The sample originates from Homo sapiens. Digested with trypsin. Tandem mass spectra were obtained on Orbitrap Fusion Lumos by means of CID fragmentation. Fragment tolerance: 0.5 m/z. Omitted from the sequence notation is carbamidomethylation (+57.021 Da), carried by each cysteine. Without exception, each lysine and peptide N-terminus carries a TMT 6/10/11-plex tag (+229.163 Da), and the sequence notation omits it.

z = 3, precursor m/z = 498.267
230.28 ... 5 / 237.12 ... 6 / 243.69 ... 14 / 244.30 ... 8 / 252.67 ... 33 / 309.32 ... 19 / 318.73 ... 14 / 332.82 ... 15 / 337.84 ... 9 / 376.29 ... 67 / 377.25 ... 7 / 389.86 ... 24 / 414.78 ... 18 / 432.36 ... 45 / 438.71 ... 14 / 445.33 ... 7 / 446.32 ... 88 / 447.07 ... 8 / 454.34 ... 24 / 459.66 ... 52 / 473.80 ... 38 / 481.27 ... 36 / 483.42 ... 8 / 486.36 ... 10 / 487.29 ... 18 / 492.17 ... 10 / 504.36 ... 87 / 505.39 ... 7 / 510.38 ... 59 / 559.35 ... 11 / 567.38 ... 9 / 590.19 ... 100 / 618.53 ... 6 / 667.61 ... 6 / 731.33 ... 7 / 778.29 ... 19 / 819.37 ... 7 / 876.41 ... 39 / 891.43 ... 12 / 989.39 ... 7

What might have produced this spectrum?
{"GPGGS[+79.9663]PGGLQK": "confident, 99%"}

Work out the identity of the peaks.
y2++ at 252.67; y3++ at 309.32; b6-H3PO4++ at 332.82; y4++ at 337.84; y1 at 376.29; y1 isotope at 377.25; b8-H3PO4++ at 389.86; y6++ at 414.78; b8++ at 438.71; b9-H3PO4++ at 446.32; y2-H2O or b9-H2O++ at 486.36; y2-NH3 at 487.29; y2 at 504.36; y2 isotope at 505.39; b10-H3PO4++ at 510.38; b10++ at 559.35; b5-H3PO4 at 567.38; y5 at 731.33; b8-H3PO4 at 778.29; b7 at 819.37; b8 at 876.41; b9-H3PO4 at 891.43; b9 at 989.39